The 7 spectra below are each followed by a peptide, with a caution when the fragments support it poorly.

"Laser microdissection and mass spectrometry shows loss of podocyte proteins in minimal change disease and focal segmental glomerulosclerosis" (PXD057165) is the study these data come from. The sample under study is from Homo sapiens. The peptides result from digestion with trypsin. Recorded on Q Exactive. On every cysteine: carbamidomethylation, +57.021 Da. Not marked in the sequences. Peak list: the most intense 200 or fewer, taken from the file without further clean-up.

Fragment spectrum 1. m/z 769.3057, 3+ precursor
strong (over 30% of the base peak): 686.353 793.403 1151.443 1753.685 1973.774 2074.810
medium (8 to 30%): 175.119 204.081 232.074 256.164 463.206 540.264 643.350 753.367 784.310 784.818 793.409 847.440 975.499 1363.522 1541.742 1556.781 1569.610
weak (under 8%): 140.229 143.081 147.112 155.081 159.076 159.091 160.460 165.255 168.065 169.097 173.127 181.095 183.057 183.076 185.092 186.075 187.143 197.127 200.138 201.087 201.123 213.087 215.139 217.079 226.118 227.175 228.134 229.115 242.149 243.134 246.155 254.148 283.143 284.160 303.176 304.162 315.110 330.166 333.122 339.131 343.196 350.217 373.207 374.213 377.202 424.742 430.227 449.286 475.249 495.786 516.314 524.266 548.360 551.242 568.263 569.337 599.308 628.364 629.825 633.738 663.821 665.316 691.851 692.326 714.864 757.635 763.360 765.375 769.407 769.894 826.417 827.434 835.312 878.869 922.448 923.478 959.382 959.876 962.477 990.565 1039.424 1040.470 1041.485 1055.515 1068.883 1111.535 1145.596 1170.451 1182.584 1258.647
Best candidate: CATGYWGFPN[Deamidated]CRPCDCGAR
ID confidence: 99%
Chemical formula: C95H136N30O30S4; Matched intensity: 43%; Cleavages seen: 13 of 18; Residues the ladder does not order: C1-A2, G4-Y5, G7-F8, C11-R12, C14-D15
Peak assignments: internal TG = 159.076 | Imm-W = 159.091 | y1 = 175.119 | internal PN[Deamidated]-28 = 185.092 | a2 = 204.081 | internal PN[Deamidated] = 213.087 | b2 = 232.074 | y2 = 246.155 | y3 = 303.176 | b3-18 = 315.110 | b3 = 333.122 | y4 = 463.206 | y10^2+ = 633.738 | y13^2+ = 784.310 | b13^2+ = 784.818 | y7 = 835.312 | y9 = 1151.443 | y11 = 1363.522 | y14 = 1753.685 | y16 = 1973.774 | y17 = 2074.810

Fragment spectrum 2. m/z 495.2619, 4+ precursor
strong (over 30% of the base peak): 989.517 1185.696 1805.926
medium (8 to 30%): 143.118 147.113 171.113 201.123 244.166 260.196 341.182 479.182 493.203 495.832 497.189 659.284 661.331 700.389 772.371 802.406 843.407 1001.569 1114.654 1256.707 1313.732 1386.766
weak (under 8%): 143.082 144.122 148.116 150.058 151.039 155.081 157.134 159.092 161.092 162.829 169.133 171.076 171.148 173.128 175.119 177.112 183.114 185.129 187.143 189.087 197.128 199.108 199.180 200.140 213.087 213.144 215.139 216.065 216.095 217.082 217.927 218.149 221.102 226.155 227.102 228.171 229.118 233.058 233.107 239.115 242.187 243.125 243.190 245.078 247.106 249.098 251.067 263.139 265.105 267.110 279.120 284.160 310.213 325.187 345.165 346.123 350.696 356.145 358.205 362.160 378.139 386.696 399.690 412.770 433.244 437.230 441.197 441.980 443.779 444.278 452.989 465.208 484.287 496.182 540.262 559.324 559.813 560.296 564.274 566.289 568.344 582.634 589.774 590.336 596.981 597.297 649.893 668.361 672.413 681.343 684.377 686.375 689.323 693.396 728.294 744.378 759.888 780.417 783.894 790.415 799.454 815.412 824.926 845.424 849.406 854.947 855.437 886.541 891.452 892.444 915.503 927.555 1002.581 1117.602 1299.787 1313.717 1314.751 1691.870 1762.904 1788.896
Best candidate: VAPEEHPTLLTEAPLNPK, carrying a sodium ion in place of a proton (+21.982 Da) at an undetermined site
ID confidence: 40%
Peak assignments: a2 = 143.118 | a2 13C = 144.122 | y1 = 147.113 | y1 13C = 148.116 | b2 = 171.113 | y2-18 = 226.155 | y2 = 244.166 | y3-17 = 341.182 | y3 = 358.205 | y7-18^2+ = 386.696 | y8-18^2+ = 437.230 | y5 = 568.344 | b12-18^2+ = 661.331 | y7 = 790.415 | b8-18 = 843.407 | y8 = 891.452 | parent^2+ = 989.517

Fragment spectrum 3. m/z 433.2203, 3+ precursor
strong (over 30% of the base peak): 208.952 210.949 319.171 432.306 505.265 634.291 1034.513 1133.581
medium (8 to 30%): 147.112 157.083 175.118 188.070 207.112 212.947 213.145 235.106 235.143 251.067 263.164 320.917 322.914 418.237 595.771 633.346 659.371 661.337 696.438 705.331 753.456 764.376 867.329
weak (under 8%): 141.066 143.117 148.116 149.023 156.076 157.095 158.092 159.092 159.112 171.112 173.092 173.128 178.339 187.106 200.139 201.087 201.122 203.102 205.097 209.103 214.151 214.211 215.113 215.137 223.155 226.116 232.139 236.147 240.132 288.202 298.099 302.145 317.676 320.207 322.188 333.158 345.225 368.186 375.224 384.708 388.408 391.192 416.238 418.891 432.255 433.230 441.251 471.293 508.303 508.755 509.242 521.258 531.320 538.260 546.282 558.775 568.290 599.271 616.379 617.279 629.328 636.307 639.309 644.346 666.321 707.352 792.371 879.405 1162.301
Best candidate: YVNRGAMSVSGR isolated at M+1
ID confidence: 99%
Chemical formula: C53H89N19O17S; Matched intensity: 38%; Cleavages seen: 10 of 11; Residues the ladder does not order: N3-R4
Peak assignments: y1-17 = 158.092 | internal SV-28 = 159.112 | y1 = 175.118 | internal SV = 187.106 | y2-17 = 215.113 | y2 = 232.139 | a2 = 235.143 | a2 13C = 236.147 | y3-17 = 302.145 | y3 = 319.171 | y4 = 418.237 | y5 = 505.265 | y10-18^2+ = 508.755 | y10-17^2+ = 509.242 | y11-17^2+ = 558.775 | a6 = 633.346 | y6 = 636.307 | b6 = 661.337 | y7 = 707.352 | y8 = 764.376 | b7 = 792.371 | b8 = 879.405 | y10 = 1034.513 | y11 = 1133.581

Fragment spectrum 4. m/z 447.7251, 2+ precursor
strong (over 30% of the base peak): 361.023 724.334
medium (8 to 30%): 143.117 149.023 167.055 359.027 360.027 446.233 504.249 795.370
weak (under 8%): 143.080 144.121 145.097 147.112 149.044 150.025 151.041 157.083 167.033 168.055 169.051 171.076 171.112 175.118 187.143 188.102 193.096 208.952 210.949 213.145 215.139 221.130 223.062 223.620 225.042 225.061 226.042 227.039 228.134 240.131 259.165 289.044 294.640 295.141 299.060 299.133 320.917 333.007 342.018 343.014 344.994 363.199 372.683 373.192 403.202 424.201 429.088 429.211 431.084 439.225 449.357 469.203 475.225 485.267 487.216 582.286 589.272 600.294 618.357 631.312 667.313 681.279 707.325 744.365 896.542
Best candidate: VAGYTGNGR
ID confidence: 99%
Chemical formula: C37H59N13O13; Matched intensity: 32%; Cleavages seen: 6 of 8; Termini: one end was not made by the enzyme; Residues the ladder does not order: G6-G8
Peak assignments: a2 = 143.117 | a2 13C = 144.121 | b2 = 171.112 | y1 = 175.118 | b3 = 228.134 | y4 = 403.202 | y5 = 504.249 | y6 = 667.313 | y7 = 724.334 | y8 = 795.370

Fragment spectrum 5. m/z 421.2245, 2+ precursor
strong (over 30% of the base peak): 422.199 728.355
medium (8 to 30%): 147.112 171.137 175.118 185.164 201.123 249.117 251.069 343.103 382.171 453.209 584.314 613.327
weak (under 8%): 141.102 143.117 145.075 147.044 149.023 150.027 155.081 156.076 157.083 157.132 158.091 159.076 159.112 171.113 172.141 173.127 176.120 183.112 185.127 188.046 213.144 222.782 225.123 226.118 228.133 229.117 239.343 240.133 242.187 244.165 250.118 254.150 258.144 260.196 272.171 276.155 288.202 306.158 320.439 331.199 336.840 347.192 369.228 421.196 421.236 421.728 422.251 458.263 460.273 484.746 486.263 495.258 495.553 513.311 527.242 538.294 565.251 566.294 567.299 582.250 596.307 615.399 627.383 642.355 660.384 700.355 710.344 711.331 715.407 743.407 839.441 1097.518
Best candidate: LDH[Oxidation]LAEK
ID confidence: 90%
Chemical formula: C36H60N10O13; Matched intensity: 38%; Cleavages seen: 6 of 6; Residues the ladder does not order: none
Peak assignments: y1 = 147.112 | internal LA-28 = 157.132 | internal LA = 185.127 | a2 = 201.123 | b2 = 229.117 | y2-18 = 258.144 | y2 = 276.155 | y3 = 347.192 | b3 = 382.171 | internal DH[Oxidation]LA = 453.209 | y4 = 460.273 | b4 = 495.258 | a5 = 538.294 | b5 = 566.294 | y5-17 = 596.307 | y5 = 613.327 | y6-18 = 710.344 | y6-17 = 711.331 | y6 = 728.355

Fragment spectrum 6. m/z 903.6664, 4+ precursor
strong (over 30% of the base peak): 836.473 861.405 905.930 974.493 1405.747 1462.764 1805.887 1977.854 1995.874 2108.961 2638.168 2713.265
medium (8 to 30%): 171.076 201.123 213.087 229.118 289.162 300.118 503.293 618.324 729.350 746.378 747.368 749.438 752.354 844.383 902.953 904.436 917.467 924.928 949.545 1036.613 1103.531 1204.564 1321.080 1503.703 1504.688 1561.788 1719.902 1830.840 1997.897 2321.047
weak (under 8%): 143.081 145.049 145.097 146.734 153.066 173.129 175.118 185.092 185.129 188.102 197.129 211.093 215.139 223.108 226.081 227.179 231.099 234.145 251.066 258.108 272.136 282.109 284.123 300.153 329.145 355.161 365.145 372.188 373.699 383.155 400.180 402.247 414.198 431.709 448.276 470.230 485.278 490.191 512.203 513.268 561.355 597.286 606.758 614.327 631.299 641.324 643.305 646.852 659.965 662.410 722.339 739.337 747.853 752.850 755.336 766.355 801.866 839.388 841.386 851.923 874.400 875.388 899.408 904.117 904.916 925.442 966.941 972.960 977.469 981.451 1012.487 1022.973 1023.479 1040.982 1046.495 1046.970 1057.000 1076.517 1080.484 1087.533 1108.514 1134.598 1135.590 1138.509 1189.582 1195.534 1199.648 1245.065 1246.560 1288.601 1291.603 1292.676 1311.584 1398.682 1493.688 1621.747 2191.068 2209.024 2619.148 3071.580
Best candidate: DIASTPHELYRN[Deamidated]DYATM[Oxidation]LPDSTEIDQDTINR
ID confidence: 90%
Chemical formula: C152H235N41O59S; Matched intensity: 50%; Cleavages seen: 19 of 30; Residues the ladder does not order: D1-I2, S4-H7, E8-N12, D13-A15, P19-D20
Peak assignments: y1 = 175.118 | internal PD-28 = 185.092 | internal IA = 185.129 | internal TI-18 = 197.129 | a2 = 201.123 | internal PD = 213.087 | internal TI = 215.139 | b2 = 229.118 | internal TE = 231.099 | y2-17 = 272.136 | internal PDS-18 = 282.109 | y2 = 289.162 | internal PDS = 300.118 | b3 = 300.153 | y6^2+ = 373.699 | y3 = 402.247 | b5-18 = 470.230 | y4-18 = 485.278 | y4 = 503.293 | y5 = 618.324 | b7 = 722.339 | y6-17 = 729.350 | y6 = 746.378 | y13^2+ = 752.354 | y13^2+ 13C = 752.850 | y7-17 = 844.383 | y7 = 861.405 | b15^2+ = 874.400 | parent-17^4+ = 899.408 | b16^2+ = 924.928 | y8 = 974.493 | y18-18^2+ = 1040.982 | y9 = 1103.531 | b29^3+ = 1108.514 | b21-18^2+ = 1195.534 | y10 = 1204.564 | b22-17^2+ = 1246.560 | y11 = 1291.603 | b12 = 1398.682 | y13 = 1503.703 | b16-18 = 1830.840 | b17-18 = 1977.854 | b17 = 1995.874 | b18 = 2108.961 | b20 = 2321.047 | b23 = 2638.168

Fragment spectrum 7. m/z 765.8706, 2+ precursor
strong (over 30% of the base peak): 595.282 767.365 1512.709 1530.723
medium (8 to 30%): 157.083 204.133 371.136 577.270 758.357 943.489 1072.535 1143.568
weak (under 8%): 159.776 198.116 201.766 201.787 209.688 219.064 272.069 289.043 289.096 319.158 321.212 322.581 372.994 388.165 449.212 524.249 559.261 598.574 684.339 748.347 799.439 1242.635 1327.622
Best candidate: QCVAEGSPQRVN[Deamidated]GK
ID confidence: 90%
Chemical formula: C61H103N21O23S; Matched intensity: 35%; Cleavages seen: 7 of 13; Residues the ladder does not order: Q1-C2, G6-S7, P8-V11, G13-K14
Peak assignments: y2 = 204.133 | b2-17 = 272.069 | b2 = 289.096 | y3 = 319.158 | b3-17 = 371.136 | b3 = 388.165 | y7 = 799.439 | y9 = 943.489 | y10 = 1072.535 | y11 = 1143.568 | y12 = 1242.635 | parent = 1530.723